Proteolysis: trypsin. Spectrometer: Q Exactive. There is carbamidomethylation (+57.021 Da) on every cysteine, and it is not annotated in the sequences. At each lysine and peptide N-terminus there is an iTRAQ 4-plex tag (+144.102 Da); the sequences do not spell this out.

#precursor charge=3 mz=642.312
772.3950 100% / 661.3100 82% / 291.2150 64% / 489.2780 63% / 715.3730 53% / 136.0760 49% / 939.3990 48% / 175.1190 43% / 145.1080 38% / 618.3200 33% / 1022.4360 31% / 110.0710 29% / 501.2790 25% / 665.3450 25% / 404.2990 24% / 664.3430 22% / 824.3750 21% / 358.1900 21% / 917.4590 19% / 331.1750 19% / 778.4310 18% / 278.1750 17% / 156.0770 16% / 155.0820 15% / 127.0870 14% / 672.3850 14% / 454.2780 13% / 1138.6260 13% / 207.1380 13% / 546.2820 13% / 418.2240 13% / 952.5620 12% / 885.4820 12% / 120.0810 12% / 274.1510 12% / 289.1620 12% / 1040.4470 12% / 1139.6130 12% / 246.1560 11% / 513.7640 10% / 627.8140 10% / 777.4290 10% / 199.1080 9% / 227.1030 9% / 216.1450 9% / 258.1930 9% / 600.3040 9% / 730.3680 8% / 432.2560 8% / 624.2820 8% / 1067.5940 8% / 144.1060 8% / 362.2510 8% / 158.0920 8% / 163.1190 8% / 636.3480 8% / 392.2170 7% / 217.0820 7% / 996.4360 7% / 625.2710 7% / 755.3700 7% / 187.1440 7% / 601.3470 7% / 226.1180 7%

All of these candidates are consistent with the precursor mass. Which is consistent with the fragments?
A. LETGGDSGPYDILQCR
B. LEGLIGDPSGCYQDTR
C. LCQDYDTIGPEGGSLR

C, namely LCQDYDTIGPEGGSLR. Matched fragment ions of the b and y series: 2 for A, 2 for B and 15 for C.

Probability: 99%
Peaks accounted for:
y1 175.1190
y4 432.2560
y5 489.2780
y6 618.3200
y7 715.3730
y7²⁺ 358.1900
y8 772.3950
y9 885.4820
b1 258.1930
b2 418.2240
b3 546.2820
b4 661.3100
b5 824.3750
b6 939.3990
b7 1040.4470
y1-NH3 158.0920
y6-H2O 600.3040
y8-NH3 755.3700
b7-H2O 1022.4360
int. GP-CO 127.0870
int. GP 155.0820
int. PE-CO 199.1080
int. DT 217.0820
int. PE 227.1030
Imm-Y 136.0760
cleaved tag 145.1080